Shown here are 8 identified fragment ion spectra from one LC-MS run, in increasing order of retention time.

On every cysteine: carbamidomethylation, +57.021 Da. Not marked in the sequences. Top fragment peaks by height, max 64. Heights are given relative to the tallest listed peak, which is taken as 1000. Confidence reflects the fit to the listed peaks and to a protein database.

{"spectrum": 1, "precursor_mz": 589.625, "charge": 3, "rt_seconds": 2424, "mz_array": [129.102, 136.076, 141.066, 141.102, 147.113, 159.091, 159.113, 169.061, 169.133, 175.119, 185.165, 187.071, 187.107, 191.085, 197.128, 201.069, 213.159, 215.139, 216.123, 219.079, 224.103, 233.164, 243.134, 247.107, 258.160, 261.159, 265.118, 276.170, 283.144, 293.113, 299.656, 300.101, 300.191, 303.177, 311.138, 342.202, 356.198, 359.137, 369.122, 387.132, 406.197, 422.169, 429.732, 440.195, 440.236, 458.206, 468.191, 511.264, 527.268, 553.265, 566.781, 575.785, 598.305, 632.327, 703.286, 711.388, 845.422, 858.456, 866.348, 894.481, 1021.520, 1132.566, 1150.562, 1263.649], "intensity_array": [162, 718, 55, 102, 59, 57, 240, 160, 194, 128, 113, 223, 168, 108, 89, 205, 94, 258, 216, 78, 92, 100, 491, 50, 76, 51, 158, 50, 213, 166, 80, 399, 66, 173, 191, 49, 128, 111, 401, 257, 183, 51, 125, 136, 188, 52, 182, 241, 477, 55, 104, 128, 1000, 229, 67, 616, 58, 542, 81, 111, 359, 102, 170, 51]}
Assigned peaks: 175.119 -> y1 +R, 303.177 -> y3 +GA, 440.236 -> y4 +H, 527.268 -> y5 +S, 598.305 -> y6 +A, 299.656 -> y6++, 711.388 -> y7 +I, 356.198 -> y7++, 858.456 -> y8 +F, 429.732 -> y8++, 1021.520 -> y9 +Y, 511.264 -> y9++, 1150.562 -> y10 +E, 575.785 -> y10++, 1263.649 -> y11 +L, 632.327 -> y11++, 187.071 -> b2 +EG, 566.781 -> y10-H2O++, 169.061 -> b2-H2O, 300.101 -> b3-H2O, 387.132 -> b4-H2O, 159.113 -> int. SV-CO, 185.165 -> int. VL-CO, 187.107 -> int. SV, 191.085 -> int. MS-CO, 201.069 -> int. MS-H2O, 213.159 -> int. VL, 215.139 -> int. LE-CO, 219.079 -> int. MS, 233.164 -> int. FI-CO, 243.134 -> int. LE, 261.159 -> int. FI, 265.118 -> int. EY-CO, 283.144 -> int. YF-CO, 293.113 -> int. EY, 300.191 -> int. SVL, 311.138 -> int. YF, 342.202 -> int. VLE, 406.197 -> int. LEY, 553.265 -> int. LEYF, 136.076 -> immonium Y
Peptide call: EGMSVLEYFIASHGAR
Reliability: 99%
PTMs: none | Molecular formula: C78H119N21O24S | Matched intensity: 79% | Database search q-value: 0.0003
Probable second peptide in the scan: MGYHVDYYPVSSLMEYFKK (4+), giving 147.113 -> y1, 703.286 -> b6, 845.422 -> y6, 866.348 -> b7, 1132.566 -> y9

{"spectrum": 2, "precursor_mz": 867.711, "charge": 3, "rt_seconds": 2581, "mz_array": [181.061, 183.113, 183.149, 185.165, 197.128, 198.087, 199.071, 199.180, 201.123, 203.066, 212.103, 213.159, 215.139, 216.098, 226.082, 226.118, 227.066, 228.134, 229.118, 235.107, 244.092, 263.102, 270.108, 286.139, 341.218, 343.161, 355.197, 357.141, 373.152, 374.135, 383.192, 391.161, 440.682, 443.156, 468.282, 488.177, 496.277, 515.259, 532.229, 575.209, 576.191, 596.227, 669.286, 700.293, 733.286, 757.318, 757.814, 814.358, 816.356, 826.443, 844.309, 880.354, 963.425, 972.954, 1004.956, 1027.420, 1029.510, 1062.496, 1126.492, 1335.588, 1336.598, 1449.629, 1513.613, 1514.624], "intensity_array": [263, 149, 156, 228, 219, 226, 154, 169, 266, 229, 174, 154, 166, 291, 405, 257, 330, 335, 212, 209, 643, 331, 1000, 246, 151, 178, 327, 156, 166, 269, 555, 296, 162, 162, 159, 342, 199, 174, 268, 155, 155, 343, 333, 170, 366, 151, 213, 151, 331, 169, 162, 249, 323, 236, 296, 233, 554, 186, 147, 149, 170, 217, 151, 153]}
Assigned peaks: 596.227 -> y4, 733.286 -> y5 +H, 880.354 -> y6 +F, 440.682 -> y6++, 1027.420 -> y7 +F, 1126.492 -> y8 +V, 700.293 -> y11++ +GTD, 757.318 -> y12++ +N, 1004.956 -> y17++, 244.092 -> b2 +QD, 391.161 -> b3 +F, 532.229 -> y4-CH4SO, 669.286 -> y5-CH4SO, 816.356 -> y6-CH4SO, 963.425 -> y7-CH4SO, 1062.496 -> y8-CH4SO, 1335.588 -> y11-CH4SO, 1449.629 -> y12-CH4SO, 972.954 -> y17-CH4SO++, 226.082 -> b2-H2O, 227.066 -> b2-NH3, 373.152 -> b3-H2O, 374.135 -> b3-NH3, 488.177 -> b4-H2O, 575.209 -> b5-H2O, 576.191 -> b5-NH3, 844.309 -> b8-H2O, 216.098 -> a2, 270.108 -> int. PGD, 286.139 -> int. GDL, 341.218 -> int. LIN, 357.141 -> int. DSPG, 383.192 -> int. PGDL, 496.277 -> int. PGDLI, 757.814 -> y12++ M+1, 1336.598 -> y11-CH4SO M+1
Peptide call: QDFDSPGDLINGTDVFFHNM[Oxidation]CR
Reliability: 90%
PTMs: oxidation on M20 | Molecular formula: C111H161N31O38S2 | Matched intensity: 62% | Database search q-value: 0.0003

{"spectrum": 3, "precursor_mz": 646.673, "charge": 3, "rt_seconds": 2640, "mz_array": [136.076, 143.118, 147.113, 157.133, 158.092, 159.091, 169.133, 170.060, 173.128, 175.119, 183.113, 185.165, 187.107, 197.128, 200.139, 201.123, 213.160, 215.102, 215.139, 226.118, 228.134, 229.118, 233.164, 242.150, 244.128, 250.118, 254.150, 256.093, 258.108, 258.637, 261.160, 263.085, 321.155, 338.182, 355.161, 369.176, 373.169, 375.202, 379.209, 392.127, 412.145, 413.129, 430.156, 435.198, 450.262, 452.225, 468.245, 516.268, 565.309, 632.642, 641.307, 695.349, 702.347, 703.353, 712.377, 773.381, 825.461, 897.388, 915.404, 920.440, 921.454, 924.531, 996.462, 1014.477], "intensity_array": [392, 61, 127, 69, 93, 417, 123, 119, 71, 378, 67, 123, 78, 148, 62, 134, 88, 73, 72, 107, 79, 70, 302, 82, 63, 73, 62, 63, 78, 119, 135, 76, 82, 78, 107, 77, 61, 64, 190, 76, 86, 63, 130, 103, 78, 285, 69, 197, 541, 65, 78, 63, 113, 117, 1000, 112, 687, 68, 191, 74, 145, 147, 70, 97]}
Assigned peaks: 175.119 -> y1 +R, 338.182 -> y2 +Y, 452.225 -> y3 +N, 565.309 -> y4 +I, 712.377 -> y5 +F, 825.461 -> y6 +I, 924.531 -> y7 +V, 215.102 -> b2 +VD, 373.169 -> b4 +GT, 915.404 -> b9, 1014.477 -> b10 +V, 158.092 -> y1-NH3, 321.155 -> y2-NH3, 435.198 -> y3-NH3, 695.349 -> y5-NH3, 355.161 -> b4-H2O, 468.245 -> b5-H2O, 897.388 -> b9-H2O, 996.462 -> b10-H2O, 187.107 -> a2, 244.128 -> a3, 185.165 -> int. VI-CO, 197.128 -> int. TI-H2O, 200.139 -> int. IN-CO, 213.160 -> int. VI, 215.139 -> int. TI, 228.134 -> int. IN, 233.164 -> int. IF-CO, 242.150 -> int. IQ, 258.108 -> int. QE, 261.160 -> int. IF, 375.202 -> int. FIN, 430.156 -> int. QEGD, 136.076 -> immonium Y
Peptide call: VDGTIQEGDVVIFINYR
Reliability: 99%
PTMs: none | Molecular formula: C87H136N22O28 | Matched intensity: 65% | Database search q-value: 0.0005

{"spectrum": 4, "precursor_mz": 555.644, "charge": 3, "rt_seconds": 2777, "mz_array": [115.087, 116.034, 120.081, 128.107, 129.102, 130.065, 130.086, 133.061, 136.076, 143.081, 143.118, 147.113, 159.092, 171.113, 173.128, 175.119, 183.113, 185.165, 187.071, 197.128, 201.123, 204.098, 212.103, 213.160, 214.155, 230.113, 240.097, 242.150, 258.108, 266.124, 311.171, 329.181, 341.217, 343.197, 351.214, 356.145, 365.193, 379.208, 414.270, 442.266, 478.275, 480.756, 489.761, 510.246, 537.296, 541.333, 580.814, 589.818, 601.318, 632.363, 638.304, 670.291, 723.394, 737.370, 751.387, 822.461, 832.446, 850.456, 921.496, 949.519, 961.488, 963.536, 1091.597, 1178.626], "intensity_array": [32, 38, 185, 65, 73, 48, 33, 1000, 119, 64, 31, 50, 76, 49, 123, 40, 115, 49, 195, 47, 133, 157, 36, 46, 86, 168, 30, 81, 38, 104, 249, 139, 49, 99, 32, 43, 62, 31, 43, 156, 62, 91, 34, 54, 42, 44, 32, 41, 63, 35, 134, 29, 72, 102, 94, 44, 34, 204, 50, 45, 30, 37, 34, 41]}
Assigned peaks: 133.061 -> y1 +N, 204.098 -> y2 +A, 201.123 -> b2 +VT, 329.181 -> b3 +Q, 442.266 -> b4 +L, 541.333 -> b5 +V, 1178.626 -> b10, 589.818 -> b10++, 116.034 -> y1-NH3, 187.071 -> y2-NH3, 258.108 -> y3-NH3, 183.113 -> b2-H2O, 311.171 -> b3-H2O, 580.814 -> b10-H2O++, 173.128 -> a2, 414.270 -> a4, 115.087 -> int. AA-CO, 143.081 -> int. AA, 143.118 -> int. VA-CO, 171.113 -> int. VA, 185.165 -> int. LV-CO, 212.103 -> int. TQ-H2O, 213.160 -> int. LV, 214.155 -> int. QL-CO, 230.113 -> int. TQ, 242.150 -> int. QL, 266.124 -> int. HQ, 341.217 -> int. QLV, 343.197 -> int. TQL, 365.193 -> int. VHQ, 379.208 -> int. HQI, 478.275 -> int. VHQI, 510.246 -> int. SWVH, 159.092 -> immonium W
Peptide call: VTQLVSWVHQIVAAN
Reliability: 99%
PTMs: none | Molecular formula: C76H121N21O21 | Matched intensity: 66% | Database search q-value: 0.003

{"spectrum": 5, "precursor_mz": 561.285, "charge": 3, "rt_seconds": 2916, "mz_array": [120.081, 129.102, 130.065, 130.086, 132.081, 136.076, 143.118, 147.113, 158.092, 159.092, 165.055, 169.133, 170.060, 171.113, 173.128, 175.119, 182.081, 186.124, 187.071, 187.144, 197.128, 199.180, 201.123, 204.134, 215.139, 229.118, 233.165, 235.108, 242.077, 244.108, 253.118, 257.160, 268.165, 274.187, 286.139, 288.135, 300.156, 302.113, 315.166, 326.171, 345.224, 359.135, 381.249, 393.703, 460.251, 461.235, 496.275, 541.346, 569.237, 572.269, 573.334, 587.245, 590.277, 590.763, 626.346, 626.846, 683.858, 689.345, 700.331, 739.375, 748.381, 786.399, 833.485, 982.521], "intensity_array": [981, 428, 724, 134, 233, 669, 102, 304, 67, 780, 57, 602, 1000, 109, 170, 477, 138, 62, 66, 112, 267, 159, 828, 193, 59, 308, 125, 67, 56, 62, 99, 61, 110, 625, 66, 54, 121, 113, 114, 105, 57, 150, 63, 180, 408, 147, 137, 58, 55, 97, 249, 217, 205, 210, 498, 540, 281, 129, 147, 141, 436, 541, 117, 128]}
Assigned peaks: 147.113 -> y1 +K, 204.134 -> y2 +G, 461.235 -> y5 +GAE, 590.277 -> y6 +E, 689.345 -> y7 +V, 786.399 -> y8 +P, 393.703 -> y8++, 982.521 -> y10 +PV, 229.118 -> b2 +DL, 587.245 -> b5 +DWG, 700.331 -> b6 +I, 129.102 -> y1-H2O, 130.086 -> y1-NH3, 186.124 -> y2-H2O, 315.166 -> y3-H2O, 572.269 -> y6-H2O, 569.237 -> b5-H2O, 201.123 -> a2, 268.165 -> int. GIP, 286.139 -> int. VEG, 326.171 -> int. PVE, 359.135 -> int. DWG, 159.092 -> immonium W
Peptide call: DLDWGIPVPVEGAEGK
Reliability: 99%
PTMs: none | Molecular formula: C76H116N18O25 | Matched intensity: 34% | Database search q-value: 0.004

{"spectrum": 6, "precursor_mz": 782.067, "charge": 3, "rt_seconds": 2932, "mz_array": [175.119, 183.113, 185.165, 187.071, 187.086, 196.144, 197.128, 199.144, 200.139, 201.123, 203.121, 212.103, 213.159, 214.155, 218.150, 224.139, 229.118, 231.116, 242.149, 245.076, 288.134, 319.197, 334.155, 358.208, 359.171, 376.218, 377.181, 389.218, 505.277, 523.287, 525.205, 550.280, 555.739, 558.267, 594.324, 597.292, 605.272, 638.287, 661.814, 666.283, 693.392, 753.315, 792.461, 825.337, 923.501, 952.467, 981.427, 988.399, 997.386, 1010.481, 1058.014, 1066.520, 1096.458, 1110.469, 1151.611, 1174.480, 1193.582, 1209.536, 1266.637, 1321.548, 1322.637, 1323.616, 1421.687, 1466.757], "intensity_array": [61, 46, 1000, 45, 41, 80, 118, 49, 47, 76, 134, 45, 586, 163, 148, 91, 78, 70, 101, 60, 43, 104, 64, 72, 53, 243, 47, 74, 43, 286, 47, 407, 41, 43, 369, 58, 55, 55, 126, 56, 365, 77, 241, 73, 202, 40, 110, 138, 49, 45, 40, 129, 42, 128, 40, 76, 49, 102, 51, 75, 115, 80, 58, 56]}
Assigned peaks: 218.150 -> y2 +AK, 319.197 -> y3 +T, 376.218 -> y4 +G, 523.287 -> y5 +F, 594.324 -> y6 +A, 693.392 -> y7 +V, 792.461 -> y8 +V, 923.501 -> y9 +M, 1151.611 -> y11 +EV, 1266.637 -> y12 +D, 952.467 -> y18++, 1066.520 -> y20++ +LD, 213.159 -> b2 +IV, 1193.582 -> b11, 597.292 -> b11++, 661.814 -> b12++ +E, 1421.687 -> b13 +V, 200.139 -> y2-H2O, 201.123 -> y2-NH3, 358.208 -> y4-H2O, 505.277 -> y5-H2O, 1058.014 -> y20-NH3++, 185.165 -> a2, 199.144 -> int. VV, 203.121 -> int. VM-CO, 229.118 -> int. LD, 231.116 -> int. VM, 245.076 -> int. DE, 377.181 -> int. AFGT
Peptide call: IVLDSDNHALDEVMVVAFGTAK
Reliability: 99%
PTMs: none | Molecular formula: C103H166N26O34S | Matched intensity: 62% | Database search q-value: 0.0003

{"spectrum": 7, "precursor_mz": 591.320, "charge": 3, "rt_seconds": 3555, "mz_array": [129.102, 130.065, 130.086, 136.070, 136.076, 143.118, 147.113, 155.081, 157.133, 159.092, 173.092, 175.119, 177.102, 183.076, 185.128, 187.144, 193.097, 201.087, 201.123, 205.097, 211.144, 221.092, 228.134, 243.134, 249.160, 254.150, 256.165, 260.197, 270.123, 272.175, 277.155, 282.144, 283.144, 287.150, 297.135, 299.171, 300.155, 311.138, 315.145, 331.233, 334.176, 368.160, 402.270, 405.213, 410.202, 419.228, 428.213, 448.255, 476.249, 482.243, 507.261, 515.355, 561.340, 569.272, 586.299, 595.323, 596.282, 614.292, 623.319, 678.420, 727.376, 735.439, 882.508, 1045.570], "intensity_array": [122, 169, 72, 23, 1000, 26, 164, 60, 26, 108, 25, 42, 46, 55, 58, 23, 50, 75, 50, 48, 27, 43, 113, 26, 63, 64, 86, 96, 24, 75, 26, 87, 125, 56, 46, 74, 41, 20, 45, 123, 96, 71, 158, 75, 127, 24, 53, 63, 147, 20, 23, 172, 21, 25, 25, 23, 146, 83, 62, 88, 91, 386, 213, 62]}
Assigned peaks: 147.113 -> y1 +K, 260.197 -> y2 +I, 331.233 -> y3 +A, 402.270 -> y4 +A, 515.355 -> y5 +L, 678.420 -> y6 +Y, 735.439 -> y7 +G, 882.508 -> y8 +F, 1045.570 -> y9 +Y, 201.087 -> b2 +EA, 300.155 -> b3 +V, 428.213 -> b4 +Q, 614.292 -> b5 +W, 727.376 -> b6 +L, 129.102 -> y1-H2O, 130.086 -> y1-NH3, 183.076 -> b2-H2O, 282.144 -> b3-H2O, 410.202 -> b4-H2O, 596.282 -> b5-H2O, 173.092 -> a2, 586.299 -> a5, 157.133 -> int. LA-CO, 177.102 -> int. FG-CO, 185.128 -> int. LA, 193.097 -> int. GY-CO, 205.097 -> int. FG, 221.092 -> int. GY, 228.134 -> int. VQ, 249.160 -> int. LY-CO, 256.165 -> int. LAA, 277.155 -> int. LY, 283.144 -> int. YF-CO, 287.150 -> int. QW-CO, 299.171 -> int. AVQ, 311.138 -> int. YF, 315.145 -> int. QW, 334.176 -> int. GYL, 368.160 -> int. YFG, 405.213 -> int. GYLA, 419.228 -> int. YLAA, 136.076 -> immonium Y, 159.092 -> immonium W
Peptide call: EAVQWLYFGYLAAIK
Reliability: 99%
PTMs: none | Molecular formula: C88H126N18O21 | Matched intensity: 82% | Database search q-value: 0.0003

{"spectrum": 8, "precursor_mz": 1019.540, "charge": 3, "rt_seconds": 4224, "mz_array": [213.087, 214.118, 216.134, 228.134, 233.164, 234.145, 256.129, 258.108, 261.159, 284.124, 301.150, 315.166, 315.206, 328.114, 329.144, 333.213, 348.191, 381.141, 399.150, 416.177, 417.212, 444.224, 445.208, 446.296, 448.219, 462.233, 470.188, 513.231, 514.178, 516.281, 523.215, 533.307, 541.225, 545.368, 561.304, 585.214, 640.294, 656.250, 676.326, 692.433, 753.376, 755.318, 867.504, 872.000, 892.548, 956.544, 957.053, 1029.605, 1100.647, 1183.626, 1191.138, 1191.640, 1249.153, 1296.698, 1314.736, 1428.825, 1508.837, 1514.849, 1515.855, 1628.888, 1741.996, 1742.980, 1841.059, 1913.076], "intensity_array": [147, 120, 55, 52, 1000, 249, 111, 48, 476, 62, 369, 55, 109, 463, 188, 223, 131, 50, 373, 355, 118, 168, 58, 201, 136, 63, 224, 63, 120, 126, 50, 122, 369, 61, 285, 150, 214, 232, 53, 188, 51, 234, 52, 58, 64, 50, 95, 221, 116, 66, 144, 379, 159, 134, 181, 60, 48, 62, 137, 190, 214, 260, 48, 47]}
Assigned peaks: 234.145 -> y2 +SK, 333.213 -> y3 +V, 446.296 -> y4 +L, 545.368 -> y5 +V, 692.433 -> y6 +F, 892.548 -> y8 +SI, 1029.605 -> y9 +H, 1100.647 -> y10 +A, 1314.736 -> y12 +DV, 1514.849 -> y14 +SI, 1628.888 -> y15 +N, 1741.996 -> y16 +L, 1841.059 -> y17 +V, 956.544 -> y18++ +A, 1191.138 -> y23++, 261.159 -> b2 +FI, 348.191 -> b3 +S, 462.233 -> b4 +N, 561.304 -> b5 +V, 676.326 -> b6 +D, 216.134 -> y2-H2O, 315.206 -> y3-H2O, 444.224 -> b4-H2O, 445.208 -> b4-NH3, 233.164 -> a2, 533.307 -> a5, 213.087 -> int. DP, 214.118 -> int. NV, 228.134 -> int. LN, 258.108 -> int. DAA, 301.150 -> int. SNV, 315.166 -> int. ISN, 328.114 -> int. DPD, 329.144 -> int. NVD, 399.150 -> int. PDDA, 416.177 -> int. SNVD, 470.188 -> int. PDDAA, 541.225 -> int. PDDAAA, 957.053 -> y18++ M+1, 1191.640 -> y23++ M+1
Peptide call: FISNVDPDDAAAVLNSIDVAHSIFVLVSK
Reliability: 99%
PTMs: none | Molecular formula: C138H218N34O44 | Matched intensity: 74% | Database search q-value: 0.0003 | From protein: Glucose-6-phosphate isomerase (pgi, A0A1Q6SIQ6)

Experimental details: The digesting enzyme was trypsin. Instrument: Q Exactive (fragmentation by HCD).